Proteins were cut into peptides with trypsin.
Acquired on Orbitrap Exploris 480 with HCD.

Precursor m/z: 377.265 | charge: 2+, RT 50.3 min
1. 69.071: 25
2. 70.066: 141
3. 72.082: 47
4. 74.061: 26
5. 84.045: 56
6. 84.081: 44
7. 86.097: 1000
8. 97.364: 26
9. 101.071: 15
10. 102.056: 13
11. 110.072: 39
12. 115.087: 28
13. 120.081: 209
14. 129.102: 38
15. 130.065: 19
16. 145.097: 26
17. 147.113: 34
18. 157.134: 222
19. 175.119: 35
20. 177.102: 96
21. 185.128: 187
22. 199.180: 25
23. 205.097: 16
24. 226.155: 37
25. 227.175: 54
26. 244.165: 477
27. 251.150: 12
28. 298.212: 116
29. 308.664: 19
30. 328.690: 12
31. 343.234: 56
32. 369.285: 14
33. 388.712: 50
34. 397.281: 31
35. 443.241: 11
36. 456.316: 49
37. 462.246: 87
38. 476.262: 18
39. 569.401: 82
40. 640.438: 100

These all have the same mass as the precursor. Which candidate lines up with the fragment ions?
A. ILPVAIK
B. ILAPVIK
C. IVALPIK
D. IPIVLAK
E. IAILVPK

E fits best. Matched b and y ions stand at 3 for A, 5 for B, 3 for C, 2 for D and 8 for E.

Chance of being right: 99%
Interpreted peaks: {"y1+": 147.11, "y2+": 244.17, "y3+": 343.23, "y4+": 456.32, "y5+": 569.40, "y6+": 640.44, "b2+": 185.13, "b3+": 298.21, "y1-H2O+": 129.10, "y2-H2O+": 226.16, "a2+": 157.13, "internal IL-CO": 199.18, "internal IL": 227.18, "internal AILV": 397.28, "imm P": 70.07, "imm V": 72.08, "imm K-NH3": 84.08, "imm L/I": 86.10}